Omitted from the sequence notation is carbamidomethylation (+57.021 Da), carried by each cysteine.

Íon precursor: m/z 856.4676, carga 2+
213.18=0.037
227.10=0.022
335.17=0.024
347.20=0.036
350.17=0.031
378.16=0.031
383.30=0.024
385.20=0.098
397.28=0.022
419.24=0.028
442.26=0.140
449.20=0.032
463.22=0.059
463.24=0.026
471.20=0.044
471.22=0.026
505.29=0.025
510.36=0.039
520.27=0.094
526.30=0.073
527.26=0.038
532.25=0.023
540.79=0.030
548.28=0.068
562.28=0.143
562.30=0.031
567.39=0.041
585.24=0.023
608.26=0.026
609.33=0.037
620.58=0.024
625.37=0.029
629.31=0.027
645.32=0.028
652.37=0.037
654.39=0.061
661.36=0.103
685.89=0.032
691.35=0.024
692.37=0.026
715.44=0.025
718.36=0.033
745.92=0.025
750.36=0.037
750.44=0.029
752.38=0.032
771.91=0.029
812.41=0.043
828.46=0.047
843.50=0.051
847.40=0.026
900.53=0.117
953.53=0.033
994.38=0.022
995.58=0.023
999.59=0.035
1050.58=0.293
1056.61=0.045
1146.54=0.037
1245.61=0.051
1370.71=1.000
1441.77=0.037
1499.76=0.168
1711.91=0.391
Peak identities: 347.20 [y3 +ATR]; 715.44 [y7]; 843.50 [y9 +GA]; 900.53 [y10 +G]; 999.59 [y11 +V]; 1056.61 [y12 +G]; 1370.71 [y15 +PGC]; 1499.76 [y16 +E]; 1711.91 [prec]; 471.20 [internal PGCGV]
Ranked matches: {"VLEPGCGVGGALLAAATR": 0.90}
PTMs: only the fixed ones
Molecular formula: C73H126N22O23S
Error: +7.0 ppm
Explained intensity: 44%
Bond coverage: 8 of 17
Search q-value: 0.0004
Measured neutral mass: 1710.921 Da
Order not fixed by the main ion series: V1-L2, P4-C6, G10-A11, L12-A15, A16-R18

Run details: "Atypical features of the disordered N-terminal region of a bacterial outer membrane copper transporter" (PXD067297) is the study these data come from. The analysed material came from Caulobacter vibrioides NA1000. The sample: strain: NA1000; medium: PYE. Proteolysis was carried out with trypsin. Measured on timsTOF Pro.